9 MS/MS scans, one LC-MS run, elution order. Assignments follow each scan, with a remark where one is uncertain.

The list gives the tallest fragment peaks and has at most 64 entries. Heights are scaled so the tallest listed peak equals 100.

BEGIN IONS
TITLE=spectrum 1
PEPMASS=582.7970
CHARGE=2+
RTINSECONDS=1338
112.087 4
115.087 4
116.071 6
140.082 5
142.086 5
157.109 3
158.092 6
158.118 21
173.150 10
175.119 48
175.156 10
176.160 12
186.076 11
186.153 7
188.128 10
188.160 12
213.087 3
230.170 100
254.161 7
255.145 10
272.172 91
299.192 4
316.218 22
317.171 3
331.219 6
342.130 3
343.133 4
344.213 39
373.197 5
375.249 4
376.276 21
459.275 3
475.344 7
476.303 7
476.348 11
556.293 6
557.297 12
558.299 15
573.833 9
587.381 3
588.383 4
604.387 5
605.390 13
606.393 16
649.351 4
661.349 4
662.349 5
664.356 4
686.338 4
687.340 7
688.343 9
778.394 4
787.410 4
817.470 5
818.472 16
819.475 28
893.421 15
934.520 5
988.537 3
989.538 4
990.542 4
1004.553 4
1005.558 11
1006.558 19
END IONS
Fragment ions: 175.119: y1 +R, 272.172: y2 +P, 331.219: b1 +(tmt)-T, 459.275: b2 +Q, 649.351: b3 +W(kyn), 778.394: b4 +E, 893.421: b5 +D, 157.109: y1-H2O, 158.092: y1-NH3, 254.161: y2-H2O, 255.145: y2-NH3, 342.130: internal EDP, 112.087: immonium R-NH3, 230.170: intact tag
Interpretation: (tmt)-TQW(kyn)EDPR [good]
Calculated monoisotopic mass: 1163.5774 Da
Intensity explained: 40%

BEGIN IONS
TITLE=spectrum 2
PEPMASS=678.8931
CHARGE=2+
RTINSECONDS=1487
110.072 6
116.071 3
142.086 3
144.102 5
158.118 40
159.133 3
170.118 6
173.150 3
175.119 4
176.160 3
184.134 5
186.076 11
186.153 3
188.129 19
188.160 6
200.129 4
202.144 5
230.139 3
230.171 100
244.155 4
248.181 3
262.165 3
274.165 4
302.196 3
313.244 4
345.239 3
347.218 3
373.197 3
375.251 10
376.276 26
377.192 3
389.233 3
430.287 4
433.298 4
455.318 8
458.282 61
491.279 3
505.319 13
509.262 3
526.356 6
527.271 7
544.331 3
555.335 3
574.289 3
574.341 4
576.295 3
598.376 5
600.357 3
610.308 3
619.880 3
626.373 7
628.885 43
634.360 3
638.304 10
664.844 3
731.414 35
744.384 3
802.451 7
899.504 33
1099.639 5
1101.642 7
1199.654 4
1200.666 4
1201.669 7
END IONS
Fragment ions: 376.276: y1 +K(tmt), 505.319: y2 +E, 634.360: y3 +E, 731.414: y4 +P, 802.451: y5 +A, 899.504: y6 +P, 458.282: b1 +(tmt)-K(succ), 555.335: b2 +P, 626.373: b3 +A, 430.287: a1, 598.376: a3, 230.171: intact tag
Interpretation: (tmt)-K(succ)PAPEEK(tmt) [good]
Calculated monoisotopic mass: 1355.7702 Da
Intensity explained: 48%

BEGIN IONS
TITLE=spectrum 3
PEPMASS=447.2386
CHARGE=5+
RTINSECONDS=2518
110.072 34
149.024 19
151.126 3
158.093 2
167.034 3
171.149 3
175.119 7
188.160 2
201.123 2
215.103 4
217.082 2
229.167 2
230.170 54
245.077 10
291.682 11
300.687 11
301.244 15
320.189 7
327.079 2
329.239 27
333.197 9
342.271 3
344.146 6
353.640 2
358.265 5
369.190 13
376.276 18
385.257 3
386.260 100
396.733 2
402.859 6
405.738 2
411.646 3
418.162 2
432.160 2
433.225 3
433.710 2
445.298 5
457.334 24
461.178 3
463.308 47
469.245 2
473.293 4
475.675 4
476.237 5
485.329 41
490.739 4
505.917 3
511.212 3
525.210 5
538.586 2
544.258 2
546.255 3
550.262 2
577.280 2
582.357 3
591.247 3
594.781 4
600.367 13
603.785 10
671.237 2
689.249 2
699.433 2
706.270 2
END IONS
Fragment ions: no assignments
Interpretation: unidentified

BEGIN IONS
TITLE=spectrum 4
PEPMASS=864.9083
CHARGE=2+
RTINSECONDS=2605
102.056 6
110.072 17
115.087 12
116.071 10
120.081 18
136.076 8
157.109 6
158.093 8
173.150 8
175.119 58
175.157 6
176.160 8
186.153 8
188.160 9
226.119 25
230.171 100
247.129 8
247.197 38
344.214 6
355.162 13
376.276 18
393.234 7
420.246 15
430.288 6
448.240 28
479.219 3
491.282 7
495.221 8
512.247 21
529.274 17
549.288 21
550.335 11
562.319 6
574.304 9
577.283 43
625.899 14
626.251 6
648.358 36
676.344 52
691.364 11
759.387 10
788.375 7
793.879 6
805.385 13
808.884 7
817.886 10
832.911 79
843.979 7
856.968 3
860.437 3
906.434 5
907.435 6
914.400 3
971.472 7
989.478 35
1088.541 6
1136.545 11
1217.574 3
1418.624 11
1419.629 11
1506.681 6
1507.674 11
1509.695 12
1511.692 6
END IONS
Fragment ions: 175.119: y1 +R, 529.274: y4 +PQE, 805.385: y6 +EF, 906.434: y7 +T, 448.240: b1 +(tmt)-W(diox), 577.283: b2 +E, 157.109: y1-H2O, 158.093: y1-NH3, 512.247: y4-NH3, 1088.541: y9-CH4SO, 1217.574: y10-CH4SO, 759.387: b4-CH4SO, 860.437: b5-CH4SO, 989.478: b6-CH4SO, 1136.545: b7-CH4SO, 420.246: a1, 549.288: a2, 648.358: a3, 832.911: p-CH4SO++, 355.162: internal PQE, 102.056: immonium E, 120.081: immonium F, 230.171: intact tag
Interpretation: (tmt)-W(diox)EVM(ox)TEFPQER [good]
Calculated monoisotopic mass: 1727.8028 Da
Intensity explained: 56%

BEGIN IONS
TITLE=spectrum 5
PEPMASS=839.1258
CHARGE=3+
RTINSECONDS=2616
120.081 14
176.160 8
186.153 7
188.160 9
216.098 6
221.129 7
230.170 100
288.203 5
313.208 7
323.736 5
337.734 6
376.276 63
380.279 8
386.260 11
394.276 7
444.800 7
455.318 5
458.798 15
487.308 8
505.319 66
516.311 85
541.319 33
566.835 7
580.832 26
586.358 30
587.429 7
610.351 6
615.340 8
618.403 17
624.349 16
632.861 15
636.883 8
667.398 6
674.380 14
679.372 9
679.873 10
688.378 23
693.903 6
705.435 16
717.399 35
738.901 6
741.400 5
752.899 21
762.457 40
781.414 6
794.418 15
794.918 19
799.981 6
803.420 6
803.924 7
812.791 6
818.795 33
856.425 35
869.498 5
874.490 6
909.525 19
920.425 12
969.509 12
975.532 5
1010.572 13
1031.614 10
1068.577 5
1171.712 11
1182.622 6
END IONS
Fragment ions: 376.276: y1 +K(tmt), 505.319: y2 +E, 618.403: y3 +L, 705.435: y4 +S, 762.457: y5 +G, 909.525: y6 +F, 1010.572: y7 +T, 587.429: b1 +(tmt)-K(tmt), 337.734: b2++ +S, 394.276: b3++ +L, 458.798: b4++ +E, 1031.614: b5 +D, 516.311: b5++, 580.832: b6++ +E, 624.349: b7++ +S, 688.378: b8++ +Q, 752.899: b9++ +E, 803.420: b10++ +T, 487.308: y2-H2O, 615.340: b7-H2O++, 679.372: b8-H2O++, 794.418: b10-H2O++, 216.098: internal SQ, 120.081: immonium F, 230.170: intact tag, 679.873: b8-H2O++ M+1, 794.918: b10-H2O++ M+1, 803.924: b10++ M+1
Interpretation: (tmt)-K(tmt)SLEDESQETFGSLEK(tmt) selected as M+1 [firm]
Calculated monoisotopic mass: 2513.3469 Da
Intensity explained: 62%

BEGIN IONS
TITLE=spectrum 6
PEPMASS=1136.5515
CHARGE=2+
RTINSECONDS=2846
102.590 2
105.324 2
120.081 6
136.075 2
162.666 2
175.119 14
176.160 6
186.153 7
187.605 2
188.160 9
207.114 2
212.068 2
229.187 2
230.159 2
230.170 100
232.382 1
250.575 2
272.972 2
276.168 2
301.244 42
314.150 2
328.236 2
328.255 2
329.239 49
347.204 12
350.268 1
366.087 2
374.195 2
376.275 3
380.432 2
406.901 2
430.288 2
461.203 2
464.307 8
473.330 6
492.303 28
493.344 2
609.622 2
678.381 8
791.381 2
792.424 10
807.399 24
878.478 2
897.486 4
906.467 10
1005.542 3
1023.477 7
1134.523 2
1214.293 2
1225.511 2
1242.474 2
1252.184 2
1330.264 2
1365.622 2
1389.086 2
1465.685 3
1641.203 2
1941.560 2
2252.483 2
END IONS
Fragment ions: 175.119: y1 +R, 276.168: y2 +T, 347.204: y3 +A, 807.399: y7, 1023.477: y9 +SE, 1365.622: y12 +VNE, 329.239: b1 +(tmt)-V, 492.303: b2 +Y, 678.381: b3 +W, 792.424: b4 +N, 906.467: b5 +N, 1005.542: b6 +V, 301.244: a1, 464.307: a2, 878.478: a5, 461.203: internal EPSF, 120.081: immonium F, 136.075: immonium Y, 230.170: intact tag
Interpretation: (tmt)-VYWNNVNESEPSFEATR selected as M+1 [firm]
Calculated monoisotopic mass: 2270.0807 Da
Intensity explained: 77%

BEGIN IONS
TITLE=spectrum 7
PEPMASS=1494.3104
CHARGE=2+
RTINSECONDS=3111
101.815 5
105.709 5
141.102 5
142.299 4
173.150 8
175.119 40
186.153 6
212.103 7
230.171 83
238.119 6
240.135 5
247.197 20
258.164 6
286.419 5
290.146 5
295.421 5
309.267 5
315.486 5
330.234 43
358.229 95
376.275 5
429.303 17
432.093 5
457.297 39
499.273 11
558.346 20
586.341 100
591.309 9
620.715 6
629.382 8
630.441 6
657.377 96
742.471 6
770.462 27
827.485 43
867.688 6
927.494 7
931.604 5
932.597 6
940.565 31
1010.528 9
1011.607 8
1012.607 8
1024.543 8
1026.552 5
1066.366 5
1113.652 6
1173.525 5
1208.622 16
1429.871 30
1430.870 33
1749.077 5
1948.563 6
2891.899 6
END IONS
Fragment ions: 175.119: y1 +R, 290.146: y2 +D, 591.309: y5 +TVT, 927.494: y9, 1024.543: y10 +P, 1208.622: y12 +PS, 358.229: b1 +(tmt)-Q, 457.297: b2 +V, 586.341: b3 +E, 657.377: b4 +A, 770.462: b5 +L, 827.485: b6 +G, 940.565: b7 +L, 1011.607: b8 +A, 330.234: a1, 429.303: a2, 558.346: a3, 629.382: a4, 742.471: a5, 240.135: internal PAA, 230.171: intact tag, 1012.607: b8 M+1
Interpretation: (tmt)-QVEALGLATGVSPAPGTPSPPPAATVTDR selected as M+1 [firm]
Calculated monoisotopic mass: 2985.5974 Da
Intensity explained: 74%

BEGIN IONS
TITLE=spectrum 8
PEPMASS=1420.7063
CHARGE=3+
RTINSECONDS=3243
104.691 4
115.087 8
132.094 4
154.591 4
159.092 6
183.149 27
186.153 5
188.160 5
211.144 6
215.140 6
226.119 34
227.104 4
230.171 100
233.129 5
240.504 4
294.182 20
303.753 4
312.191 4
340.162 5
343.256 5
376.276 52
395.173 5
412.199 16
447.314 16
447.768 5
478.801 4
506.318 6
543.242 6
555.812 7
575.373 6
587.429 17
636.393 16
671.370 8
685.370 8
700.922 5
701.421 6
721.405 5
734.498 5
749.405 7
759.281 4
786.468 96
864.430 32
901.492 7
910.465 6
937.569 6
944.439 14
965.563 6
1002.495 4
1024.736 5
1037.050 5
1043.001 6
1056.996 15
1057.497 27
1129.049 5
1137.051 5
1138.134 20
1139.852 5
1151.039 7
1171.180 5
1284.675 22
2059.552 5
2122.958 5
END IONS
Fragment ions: 376.276: y1 +K(tmt), 447.314: y2 +A, 575.373: y3 +Q, 786.468: y5 +PN, 901.492: y6 +D, 587.429: b1 +(tmt)-K(tmt), 734.498: b2 +F, 447.768: b3++ +C(cam), 965.563: b4 +A, 685.370: b8++, 864.430: b12++, 944.439: b13++ +C(cam), 1056.996: b15++ +PQ, 937.569: a4, 294.182: internal PIT-H2O, 312.191: internal PIT, 340.162: internal PNQ, 412.199: internal PQW, 543.242: internal PQWM, 159.092: immonium W, 230.171: intact tag, 1057.497: b15++ M+1
Interpretation: (tmt)-K(tmt)FC(cam)ASGPYGGEDC(cam)PQWMVPITISTSEDPNQAK(tmt) selected as M+2 [good]
Calculated monoisotopic mass: 4257.0789 Da
Intensity explained: 61%

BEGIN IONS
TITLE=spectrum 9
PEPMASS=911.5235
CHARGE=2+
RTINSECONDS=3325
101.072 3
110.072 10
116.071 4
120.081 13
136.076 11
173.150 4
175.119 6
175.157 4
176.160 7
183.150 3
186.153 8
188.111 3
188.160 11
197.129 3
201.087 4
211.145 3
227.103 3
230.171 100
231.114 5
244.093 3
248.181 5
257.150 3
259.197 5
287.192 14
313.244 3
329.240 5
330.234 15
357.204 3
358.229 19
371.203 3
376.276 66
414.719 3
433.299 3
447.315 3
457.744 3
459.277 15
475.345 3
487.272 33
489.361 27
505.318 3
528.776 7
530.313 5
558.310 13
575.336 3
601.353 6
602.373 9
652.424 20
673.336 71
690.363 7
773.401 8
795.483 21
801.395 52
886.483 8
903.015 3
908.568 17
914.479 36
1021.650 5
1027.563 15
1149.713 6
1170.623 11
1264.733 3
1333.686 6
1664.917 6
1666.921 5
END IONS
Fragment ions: 376.276: y1 +K(tmt), 489.361: y2 +L, 652.424: y3 +Y, 795.483: y4 +E(me), 908.568: y5 +I, 1021.650: y6 +I, 1149.713: y7 +Q, 1264.733: y8 +D, 287.192: b1 +(tmt)-G, 358.229: b2 +A, 487.272: b3 +E, 558.310: b4 +A, 673.336: b5 +D, 801.395: b6 +Q, 914.479: b7 +I, 1027.563: b8 +I, 1170.623: b9 +E(me), 1333.686: b10 +Y, 259.197: a1, 330.234: a2, 459.277: a3, 530.313: a4, 773.401: a6, 886.483: a7, 903.015: p-NH3++, 201.087: internal AE, 244.093: internal DQ, 257.150: internal IE(me), 101.072: immonium Q, 136.076: immonium Y, 230.171: intact tag
Interpretation: (tmt)-GAEADQIIE(me)YLK(tmt) [good]
Calculated monoisotopic mass: 1821.0290 Da
Intensity explained: 79%

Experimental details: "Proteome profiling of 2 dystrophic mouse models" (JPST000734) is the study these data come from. Sampled organism(s): Mus musculus. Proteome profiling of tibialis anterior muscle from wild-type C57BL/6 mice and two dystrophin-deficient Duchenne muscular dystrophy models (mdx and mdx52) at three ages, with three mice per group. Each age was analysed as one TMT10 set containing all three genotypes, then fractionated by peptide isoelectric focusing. Experimental condition: strain: C57BL/6 background; material: tibialis anterior muscle; health: mixed: healthy and Duchenne muscular dystrophy models; multiplexed genotypes: wild type, mdx, mdx52 (3 mice each); fraction: IEF fraction 37. Cleavage enzyme: trypsin. The instrument was Q Exactive, and the fragmentation method was HCD.